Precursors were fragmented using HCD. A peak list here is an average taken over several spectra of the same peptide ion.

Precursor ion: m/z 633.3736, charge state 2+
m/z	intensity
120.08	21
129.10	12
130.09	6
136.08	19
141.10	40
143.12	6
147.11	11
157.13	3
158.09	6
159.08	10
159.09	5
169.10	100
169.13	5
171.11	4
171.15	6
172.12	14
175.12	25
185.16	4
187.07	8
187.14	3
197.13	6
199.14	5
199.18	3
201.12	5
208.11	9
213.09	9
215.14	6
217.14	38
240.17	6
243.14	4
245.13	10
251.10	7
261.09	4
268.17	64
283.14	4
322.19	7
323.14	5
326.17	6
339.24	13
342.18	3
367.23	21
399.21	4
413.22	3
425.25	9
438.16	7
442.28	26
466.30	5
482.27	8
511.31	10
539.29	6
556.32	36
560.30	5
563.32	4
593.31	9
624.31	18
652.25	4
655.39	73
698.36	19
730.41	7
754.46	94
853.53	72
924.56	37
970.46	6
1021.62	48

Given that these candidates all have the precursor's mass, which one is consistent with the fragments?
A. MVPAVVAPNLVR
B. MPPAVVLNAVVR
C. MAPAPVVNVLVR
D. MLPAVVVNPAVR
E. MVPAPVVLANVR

Answer: D, MLPAVVVNPAVR. Matched b and y ions per candidate: 2 for A, 1 for B, 1 for C, 12 for D and 2 for E.

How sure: 99%
Peak identities:
141.10 int(PA-CO)
143.12 int(AV-CO)
158.09 y1-NH3
169.10 int(PA)
171.11 int(AV)
171.15 int(VV-CO)
175.12 y1
199.14 int(VV)
217.14 a2
245.13 b2
268.17 int(PAV)
283.14 int(NPA)
342.18 b3
367.23 int(PAVV)
413.22 b4
425.25 y4-NH3
442.28 y4
466.30 int(PAVVV)
511.31 y10++
539.29 y5-NH3
556.32 y5
655.39 y6
754.46 y7
853.53 y8
924.56 y9
1021.62 y10